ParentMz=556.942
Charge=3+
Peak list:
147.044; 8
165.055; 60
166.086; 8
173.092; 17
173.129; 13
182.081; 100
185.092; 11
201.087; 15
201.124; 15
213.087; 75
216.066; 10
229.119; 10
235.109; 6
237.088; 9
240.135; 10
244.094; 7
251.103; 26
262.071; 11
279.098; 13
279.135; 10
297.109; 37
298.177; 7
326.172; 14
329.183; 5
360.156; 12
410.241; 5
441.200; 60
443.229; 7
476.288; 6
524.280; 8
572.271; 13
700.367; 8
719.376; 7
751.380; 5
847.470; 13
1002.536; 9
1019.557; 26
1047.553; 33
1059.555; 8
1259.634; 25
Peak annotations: 182.081 y1 +Y; 297.109 y2 +D; 201.087 b2 +AE; 329.183 b3 +K; 443.229 b4 +N; 572.271 b5 +E; 700.367 b6 +K; 1047.553 b9 +SLF; 524.280 b9^2; 1259.634 b11 +PD; 279.098 y2-H2O; 173.092 a2; 1019.557 a9; 326.172 internal PDI; 360.156 internal FPD; 441.200 internal PDID; 476.288 internal KSLF
Best match: AEKNEKSLFPDIDY (confidence 0.99)
PTMs: none; Share of listed intensity explained: 54%; Backbone bonds with an ion: 9 of 13

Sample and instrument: The analysed material came from Caenorhabditis elegans. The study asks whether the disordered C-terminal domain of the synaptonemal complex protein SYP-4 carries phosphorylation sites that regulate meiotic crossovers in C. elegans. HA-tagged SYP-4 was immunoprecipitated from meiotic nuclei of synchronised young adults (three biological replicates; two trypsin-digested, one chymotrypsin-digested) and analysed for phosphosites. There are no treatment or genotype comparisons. Sample details: strain: syp-4::ha(ie29); gfp::cosa-1(meIs8); genotype: HA-tagged SYP-4, GFP-tagged COSA-1; material: meiotic nuclei from germline; time: young adult (48 hours after L1); medium: peptone-enriched nematode growth medium with E. coli OP50; treatment: bait: anti-HA antibody (SYP-4::HA); extract: anti-HA immunoprecipitation, in-gel digestion. enzyme=chymotrypsin.